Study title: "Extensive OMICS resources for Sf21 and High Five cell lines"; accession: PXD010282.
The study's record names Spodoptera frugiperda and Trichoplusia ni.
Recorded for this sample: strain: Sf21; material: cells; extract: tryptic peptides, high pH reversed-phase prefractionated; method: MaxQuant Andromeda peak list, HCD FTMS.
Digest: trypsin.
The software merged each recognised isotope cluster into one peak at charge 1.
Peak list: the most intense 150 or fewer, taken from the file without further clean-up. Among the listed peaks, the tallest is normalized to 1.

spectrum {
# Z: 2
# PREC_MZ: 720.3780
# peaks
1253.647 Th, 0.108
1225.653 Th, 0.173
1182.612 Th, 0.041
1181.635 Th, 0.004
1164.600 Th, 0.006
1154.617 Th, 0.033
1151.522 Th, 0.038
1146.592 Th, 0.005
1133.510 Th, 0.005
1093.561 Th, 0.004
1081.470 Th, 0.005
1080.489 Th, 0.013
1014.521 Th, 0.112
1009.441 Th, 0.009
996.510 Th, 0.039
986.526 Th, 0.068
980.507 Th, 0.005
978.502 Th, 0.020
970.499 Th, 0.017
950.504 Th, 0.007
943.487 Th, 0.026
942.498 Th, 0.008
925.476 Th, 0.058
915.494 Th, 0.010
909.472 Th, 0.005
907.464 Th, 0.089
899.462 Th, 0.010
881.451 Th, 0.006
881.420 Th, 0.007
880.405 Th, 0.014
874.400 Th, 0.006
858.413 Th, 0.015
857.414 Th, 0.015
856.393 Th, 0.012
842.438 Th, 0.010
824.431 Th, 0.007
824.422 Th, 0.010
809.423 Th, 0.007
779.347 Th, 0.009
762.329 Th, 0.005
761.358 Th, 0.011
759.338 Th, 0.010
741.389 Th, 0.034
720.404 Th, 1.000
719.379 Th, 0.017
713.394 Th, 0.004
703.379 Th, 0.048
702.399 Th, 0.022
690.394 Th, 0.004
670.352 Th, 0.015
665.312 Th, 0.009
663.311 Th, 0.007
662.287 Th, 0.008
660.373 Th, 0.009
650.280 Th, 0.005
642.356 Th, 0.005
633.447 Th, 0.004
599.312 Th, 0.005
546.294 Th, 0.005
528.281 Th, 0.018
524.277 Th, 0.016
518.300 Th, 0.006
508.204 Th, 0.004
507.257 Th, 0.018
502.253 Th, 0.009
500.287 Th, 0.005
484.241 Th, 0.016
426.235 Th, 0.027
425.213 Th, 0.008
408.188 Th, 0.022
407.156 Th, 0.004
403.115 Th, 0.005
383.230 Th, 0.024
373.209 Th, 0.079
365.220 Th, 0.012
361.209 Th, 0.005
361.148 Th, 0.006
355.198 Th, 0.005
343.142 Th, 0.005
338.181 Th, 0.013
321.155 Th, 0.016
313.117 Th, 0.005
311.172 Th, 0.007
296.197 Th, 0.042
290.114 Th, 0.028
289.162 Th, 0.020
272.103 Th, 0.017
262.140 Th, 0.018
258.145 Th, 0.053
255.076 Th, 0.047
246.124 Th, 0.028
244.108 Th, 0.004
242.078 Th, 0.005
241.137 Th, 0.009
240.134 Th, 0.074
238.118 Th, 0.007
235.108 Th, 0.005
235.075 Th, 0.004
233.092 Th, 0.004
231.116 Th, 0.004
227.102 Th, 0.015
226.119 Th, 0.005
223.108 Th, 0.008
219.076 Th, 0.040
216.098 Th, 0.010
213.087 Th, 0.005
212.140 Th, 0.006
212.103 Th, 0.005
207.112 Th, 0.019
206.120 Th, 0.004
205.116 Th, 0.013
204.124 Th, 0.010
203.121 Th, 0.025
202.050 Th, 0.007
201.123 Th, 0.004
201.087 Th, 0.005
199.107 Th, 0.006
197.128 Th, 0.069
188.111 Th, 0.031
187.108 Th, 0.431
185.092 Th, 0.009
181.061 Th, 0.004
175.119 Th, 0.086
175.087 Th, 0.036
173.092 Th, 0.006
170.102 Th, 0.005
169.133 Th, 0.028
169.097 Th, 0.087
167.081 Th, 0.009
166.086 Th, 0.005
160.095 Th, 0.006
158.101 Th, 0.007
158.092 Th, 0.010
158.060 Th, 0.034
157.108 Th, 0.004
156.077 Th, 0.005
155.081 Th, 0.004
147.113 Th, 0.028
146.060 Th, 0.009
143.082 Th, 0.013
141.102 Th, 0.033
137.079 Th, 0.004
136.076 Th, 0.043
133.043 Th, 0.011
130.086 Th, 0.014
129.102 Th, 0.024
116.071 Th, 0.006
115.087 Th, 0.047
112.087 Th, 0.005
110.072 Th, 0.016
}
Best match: IREEAAATTAPAAPA
Match confidence: 99%
Mods: none | Molecular formula: C61H102N18O22 | Theoretical neutral mass: 1438.7416 Da | Share of listed intensity explained: 35% | Bonds covered: 9 of 14 | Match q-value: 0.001 | From protein: Ribosomal protein L3 (LOC118273128, Q8WQI9) | Protein's organism: Spodoptera frugiperda | Observed mass: 1438.741 Da | Termini: one end was not made by the enzyme
Peak identities:
187.108 y2
258.145 y3
426.235 y5
528.281 b4
599.312 b5
670.352 b6
741.389 b7
842.438 b8
943.487 b9
1014.521 b10
1182.612 b12
1253.647 b13
169.097 y2-H2O
240.134 y3-H2O
311.172 y4-H2O
824.422 b8-H2O
925.476 b9-H2O
996.510 b10-H2O
1093.561 b11-H2O
1164.600 b12-H2O
500.287 a4
642.356 a6
713.394 a7
915.494 a9
986.526 a10
1154.617 a12
1225.653 a13
112.087 Imm-R-NH3
170.102 y2-H2O M+1
188.111 y2 M+1
241.137 y3-H2O M+1